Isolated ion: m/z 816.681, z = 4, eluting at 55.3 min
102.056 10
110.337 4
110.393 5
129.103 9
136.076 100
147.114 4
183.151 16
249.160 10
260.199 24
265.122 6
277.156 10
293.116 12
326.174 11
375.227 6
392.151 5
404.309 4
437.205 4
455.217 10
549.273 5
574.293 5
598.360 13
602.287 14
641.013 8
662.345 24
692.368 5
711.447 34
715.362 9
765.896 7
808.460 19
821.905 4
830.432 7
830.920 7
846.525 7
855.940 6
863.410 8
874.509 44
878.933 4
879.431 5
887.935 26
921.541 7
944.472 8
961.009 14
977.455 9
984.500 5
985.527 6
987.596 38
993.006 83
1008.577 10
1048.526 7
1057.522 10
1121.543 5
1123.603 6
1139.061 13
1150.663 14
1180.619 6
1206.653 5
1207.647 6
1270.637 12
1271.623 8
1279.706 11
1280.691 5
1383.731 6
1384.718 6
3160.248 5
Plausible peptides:
1. AKGLEVLYLYEPIDEFIM(ox)DSIGTFKDLK (99%)
Mods: oxidation on M18
Explained intensity: 83%
Cleavages seen: 19 of 27
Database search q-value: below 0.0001
Protein: Chaperone protein HtpG (htpG, A0A4P6HHB8)
Position in protein: 451-478
Residues whose order the peaks leave open: A1-V6, G22-K25
Peak labels: 102.056 -> E immonium, 129.103 -> y1-18, 136.076 -> Y immonium, 147.114 -> y1, 249.160 -> LY-28 internal, 260.199 -> y2, 265.122 -> YE-28 internal, 277.156 -> LY internal, 293.116 -> YE internal, 326.174 -> PID internal, 375.227 -> y3, 392.151 -> DEF internal, 455.217 -> EPID internal, 598.360 -> b6, 602.287 -> PIDEF internal, 662.345 -> y17(3+), 692.368 -> y12(2+), 711.447 -> b7, 765.896 -> y13(2+), 808.460 -> y7, 821.905 -> y14-17(2+), 830.432 -> y14(2+), 855.940 -> y15-64(2+), 874.509 -> b8, 878.933 -> y15-18(2+), 879.431 -> y15-17(2+), 887.935 -> y15(2+), 921.541 -> y8, 944.472 -> y16(2+), 961.009 -> y17-64(2+), 984.500 -> y17-17(2+), 987.596 -> b9, 993.006 -> y17(2+), 1008.577 -> y9, 1048.526 -> y18-18(2+), 1057.522 -> y18(2+), 1123.603 -> y10, 1139.061 -> y19(2+), 1150.663 -> b10, 1270.637 -> y11, 1279.706 -> b11, 1383.731 -> y12

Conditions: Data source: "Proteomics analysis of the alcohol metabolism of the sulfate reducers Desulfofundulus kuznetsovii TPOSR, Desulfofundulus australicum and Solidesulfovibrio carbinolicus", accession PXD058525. Experimental condition: material: cells; genotype: wild type; treatment: electron donor: ethanol; dose: 20 mM; medium: sulfate basal medium with cobalt and vitamin B12; time: mid-exponential phase. Enzymatic digestion was performed using trypsin. Mass spectrometer Orbitrap Exploris 480, fragmentation HCD.